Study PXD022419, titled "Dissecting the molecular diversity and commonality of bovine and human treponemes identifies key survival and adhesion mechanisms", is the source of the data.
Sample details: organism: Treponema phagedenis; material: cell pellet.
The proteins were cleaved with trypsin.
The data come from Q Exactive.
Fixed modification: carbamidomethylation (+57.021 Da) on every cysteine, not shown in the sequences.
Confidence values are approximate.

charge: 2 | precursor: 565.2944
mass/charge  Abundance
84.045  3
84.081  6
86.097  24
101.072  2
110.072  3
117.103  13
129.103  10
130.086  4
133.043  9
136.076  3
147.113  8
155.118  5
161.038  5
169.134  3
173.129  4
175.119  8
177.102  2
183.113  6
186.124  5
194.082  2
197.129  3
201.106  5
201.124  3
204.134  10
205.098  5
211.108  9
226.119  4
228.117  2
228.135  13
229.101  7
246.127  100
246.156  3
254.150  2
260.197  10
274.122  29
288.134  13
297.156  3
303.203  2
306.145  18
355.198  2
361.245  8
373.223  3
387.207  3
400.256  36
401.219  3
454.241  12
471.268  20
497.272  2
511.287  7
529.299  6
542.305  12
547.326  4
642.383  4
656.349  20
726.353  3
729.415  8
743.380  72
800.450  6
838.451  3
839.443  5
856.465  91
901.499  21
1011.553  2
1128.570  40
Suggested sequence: CIISNAPQAR
Estimated confidence: very high, 99%
Modifications: only the fixed ones; Molecular formula: C46H80N16O15S; Error: +2.9 ppm; Share of listed intensity explained: 58%; Cleavages seen: 7 of 9; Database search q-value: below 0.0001; Measured neutral mass: 1128.574 Da
Ions assigned: 175.119 is y1; 246.156 is y2; 471.268 is y4; 542.305 is y5; 656.349 is y6; 743.380 is y7; 856.465 is y8; 274.122 is b2; 387.207 is b3; 454.241 is y4-NH3; 726.353 is y7-NH3; 838.451 is y8-H2O; 839.443 is y8-NH3; 133.043 is a1; 246.127 is a2; 173.129 is int. IS-CO; 183.113 is int. IS-H2O; 201.124 is int. IS; 226.119 is int. PQ; 297.156 is int. APQ; 84.045 is imm(Q-NH3); 86.097 is imm(L/I); 101.072 is imm(Q)
Probable co-eluting peptide: VQTASIEPVGK, 2+, precursor 564.82. Ions: 147.113 is y1; 204.134 is y2; 228.135 is b2; 303.203 is y3; 400.256 is y4; 529.299 is y5; 642.383 is y6; 729.415 is y7; 800.450 is y8; 901.499 is y9